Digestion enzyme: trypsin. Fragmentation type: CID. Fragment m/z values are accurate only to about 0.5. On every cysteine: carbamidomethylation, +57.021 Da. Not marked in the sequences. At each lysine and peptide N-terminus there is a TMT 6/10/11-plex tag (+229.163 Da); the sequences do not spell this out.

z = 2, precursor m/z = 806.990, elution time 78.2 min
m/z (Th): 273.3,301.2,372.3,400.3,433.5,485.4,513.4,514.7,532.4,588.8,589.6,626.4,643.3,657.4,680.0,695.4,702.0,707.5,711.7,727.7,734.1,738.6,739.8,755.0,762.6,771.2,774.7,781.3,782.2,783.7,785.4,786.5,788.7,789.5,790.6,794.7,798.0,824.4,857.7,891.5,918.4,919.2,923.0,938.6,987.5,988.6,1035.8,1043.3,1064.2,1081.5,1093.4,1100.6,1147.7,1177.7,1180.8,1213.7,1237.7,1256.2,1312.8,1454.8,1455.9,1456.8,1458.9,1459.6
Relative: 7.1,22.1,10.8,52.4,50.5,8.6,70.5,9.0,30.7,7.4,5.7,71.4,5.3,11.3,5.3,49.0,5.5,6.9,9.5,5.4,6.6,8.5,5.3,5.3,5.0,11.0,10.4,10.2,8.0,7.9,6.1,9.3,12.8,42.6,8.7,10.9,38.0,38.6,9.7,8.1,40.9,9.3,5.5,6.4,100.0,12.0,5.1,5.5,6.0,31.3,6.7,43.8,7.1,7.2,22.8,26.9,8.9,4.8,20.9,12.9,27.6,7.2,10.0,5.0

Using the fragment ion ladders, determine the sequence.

For the precursor at m/z 806.990 in charge state 2+, the neutral mass is 1611.965 Da.

Here is the y series, read from the C-terminus and starting from water plus a proton (19.018):
y? 532.4: +513.4 = maybe K(+229.16) + R; order not shown
y? 695.4: +163.0 = Y
y? 824.4: +129.0 = E
y? 987.5: +163.1 = Y
y? 1100.6: +113.1 = L/I
y? 1213.7: +113.1 = L/I
y? 1312.8: +99.1 = V
From the last y ion to the whole peptide (MH+): 300.2 = A with the terminal +229.16

b ladder, starting at 1.007 for a proton, read from the N-terminus:
b1 301.2: +300.2 = A with the terminal +229.16
b2 400.3: +99.1 = V
b3 513.4: +113.1 = L/I
b4 626.4: +113.0 = L/I
b5 789.5: +163.1 = Y
b6 918.4: +128.9 = E
b7 1081.5: +163.1 = Y
b8 1180.8: +99.3 = V
b9 1237.7: +56.9 = G
Going from the last b ion to the whole peptide (MH+ minus water): 357.3 = K(+229.16)

The matched peptide is AVLLYEYVGK, calculated mass 1611.964 Da. The masses do not tell L from I, so that choice is not read from the ladders.

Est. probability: 0.99
Interpreted peaks: 273.3 [a1]; 301.2 [b1]; 372.3 [a2]; 400.3 [b2]; 485.4 [a3]; 513.4 [b3]; 532.4 [y3]; 626.4 [b4]; 695.4 [y4]; 789.5 [b5]; 790.6 [b5 iso1]; 798.0 [p-H2O²⁺]; 824.4 [y5]; 918.4 [b6]; 987.5 [y6]; 988.6 [y6 iso1]; 1081.5 [b7]; 1100.6 [y7]; 1180.8 [b8]; 1213.7 [y8]; 1237.7 [b9]; 1312.8 [y9]